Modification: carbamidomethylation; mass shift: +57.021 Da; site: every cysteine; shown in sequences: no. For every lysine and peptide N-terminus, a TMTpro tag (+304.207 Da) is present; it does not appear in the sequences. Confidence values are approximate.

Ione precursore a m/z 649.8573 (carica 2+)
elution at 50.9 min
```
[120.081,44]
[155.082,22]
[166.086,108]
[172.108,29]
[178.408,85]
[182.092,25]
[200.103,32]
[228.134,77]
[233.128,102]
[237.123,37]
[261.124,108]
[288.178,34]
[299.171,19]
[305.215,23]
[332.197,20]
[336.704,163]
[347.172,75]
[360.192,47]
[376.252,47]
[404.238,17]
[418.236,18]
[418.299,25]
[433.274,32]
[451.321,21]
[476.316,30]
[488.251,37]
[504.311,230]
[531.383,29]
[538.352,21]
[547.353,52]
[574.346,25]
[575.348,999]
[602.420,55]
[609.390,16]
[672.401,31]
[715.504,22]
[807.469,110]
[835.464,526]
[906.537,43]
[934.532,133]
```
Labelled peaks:
166.086  y1 +F
237.123  y2 +A
376.252  b1 +A
433.274  b2 +G
504.311  b3 +A
575.348  b4 +A
672.401  b5 +P
835.464  b6 +Y
934.532  b7 +V
347.172  y3-H2O
476.316  a3
547.353  a4
807.469  a6
906.537  a7
172.108  internal-QA-CO
200.103  internal-QA
228.134  internal-VQ
233.128  internal-PY-CO
261.124  internal-PY
299.171  internal-VQA
360.192  internal-PYV
488.251  internal-PYVQ
120.081  F immonium
305.215  intact tag
Top candidate: AGAAPYVQAF
Chance of being right: 0.99
Close rivals: none close
PTMs: only the fixed ones
Calculated mass: 1297.6991 Da
Mass error: +0.7 ppm
Share of listed intensity explained: 83%
Protein match: Adenylyl cyclase-associated protein 1 (CAP1, Q01518)
Position in protein: 38-47
Taxon: Homo sapiens
Observed mass: 1297.700 Da
Termini: one end was not made by the enzyme

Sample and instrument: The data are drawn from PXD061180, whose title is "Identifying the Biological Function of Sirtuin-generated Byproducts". The specimen is from Homo sapiens. Conditions of this sample: strain: HCT116; material: cell lysate; extract: soluble fraction after 48-58 °C heat gradient; multiplexed treatments: water control, O-acetyl-ADP-ribose, ADP-ribose, nicotinamide, NAD, AMP (1 mM each). Protease: trypsin. Mass spectrometer: Orbitrap Fusion Lumos. Fragmentation method: HCD.